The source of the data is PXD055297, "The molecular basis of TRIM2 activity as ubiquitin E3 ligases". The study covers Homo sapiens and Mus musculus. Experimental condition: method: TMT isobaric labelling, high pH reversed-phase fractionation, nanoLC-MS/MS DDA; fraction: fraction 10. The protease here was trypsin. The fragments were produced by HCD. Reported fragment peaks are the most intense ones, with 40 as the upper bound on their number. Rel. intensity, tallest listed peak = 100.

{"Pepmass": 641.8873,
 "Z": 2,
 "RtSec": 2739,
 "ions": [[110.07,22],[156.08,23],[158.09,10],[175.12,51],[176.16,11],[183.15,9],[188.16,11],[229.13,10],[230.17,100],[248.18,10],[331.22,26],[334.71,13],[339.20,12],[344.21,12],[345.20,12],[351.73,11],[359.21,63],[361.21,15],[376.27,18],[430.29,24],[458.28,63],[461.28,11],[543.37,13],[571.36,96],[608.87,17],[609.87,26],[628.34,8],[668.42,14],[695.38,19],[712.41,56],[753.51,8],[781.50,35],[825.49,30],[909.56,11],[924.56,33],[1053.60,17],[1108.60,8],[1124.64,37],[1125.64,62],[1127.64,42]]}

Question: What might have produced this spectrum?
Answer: [TMT6plex]-EVLPIQQAR
Certainty: 99%

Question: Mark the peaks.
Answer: [(230.17, "cleaved tag"), (571.36, "b3"), (359.21, "b1"), (458.28, "b2"), (712.41, "y6"), (175.12, "y1"), (781.50, "b5"), (924.56, "y8"), (825.49, "y7"), (331.22, "a1"), (430.29, "a2"), (695.38, "y6-NH3"), (668.42, "b4"), (543.37, "a3"), (339.20, "PIQ internal"), (909.56, "b6"), (158.09, "y1-NH3"), (229.13, "y2-NH3"), (753.51, "a5")]

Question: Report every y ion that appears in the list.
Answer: y1, y6, y7 and y8.

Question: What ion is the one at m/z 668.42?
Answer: The peak at m/z 668.42 is the ion b4, which here means the first 4 residues (EVLP), charge 1+.

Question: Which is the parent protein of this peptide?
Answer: Protein ABHD14A (Abhd14a, E9PW22, Mus musculus), residues 56 to 64.